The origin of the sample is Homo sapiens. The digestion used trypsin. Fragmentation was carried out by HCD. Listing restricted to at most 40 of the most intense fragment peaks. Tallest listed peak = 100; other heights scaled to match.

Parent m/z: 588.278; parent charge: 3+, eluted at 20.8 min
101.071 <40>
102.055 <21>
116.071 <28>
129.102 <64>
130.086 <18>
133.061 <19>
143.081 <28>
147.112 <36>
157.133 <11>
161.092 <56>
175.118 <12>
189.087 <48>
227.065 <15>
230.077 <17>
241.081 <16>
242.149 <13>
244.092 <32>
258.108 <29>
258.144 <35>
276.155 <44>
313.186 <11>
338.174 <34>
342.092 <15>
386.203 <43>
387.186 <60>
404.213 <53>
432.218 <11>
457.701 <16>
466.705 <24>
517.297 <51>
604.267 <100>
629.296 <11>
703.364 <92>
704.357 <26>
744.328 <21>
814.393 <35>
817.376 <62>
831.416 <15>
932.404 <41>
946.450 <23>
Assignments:
* 147.112 = y1
* 276.155 = y2
* 404.213 = y3
* 517.297 = y4
* 703.364 = y6
* 831.416 = y7
* 946.450 = y8
* 189.087 = b2
* 432.218 = b4
* 604.267 = b6
* 817.376 = b8
* 932.404 = b9
* 466.705 = b9^2
* 129.102 = y1-H2O
* 130.086 = y1-NH3
* 258.144 = y2-H2O
* 386.203 = y3-H2O
* 387.186 = y3-NH3
* 814.393 = y7-NH3
* 258.108 = b3-H2O
* 457.701 = b9-H2O^2
* 161.092 = a2
* 230.077 = internal ND
* 242.149 = internal IQ
* 244.092 = internal DQ
* 313.186 = internal AIQ
* 101.071 = imm(Q)
* 102.055 = imm(E)
Top candidate: STSRGDVNDQDAIQEK
Match confidence: 0.99
Modified residues: none | Formula: C69H115N23O31 | Monoisotopic mass: 1761.8129 Da | Intensity explained: 82% | Backbone bonds with an ion: 10 of 15 | Protein match: Myotilin (MYOT, Q9UBF9)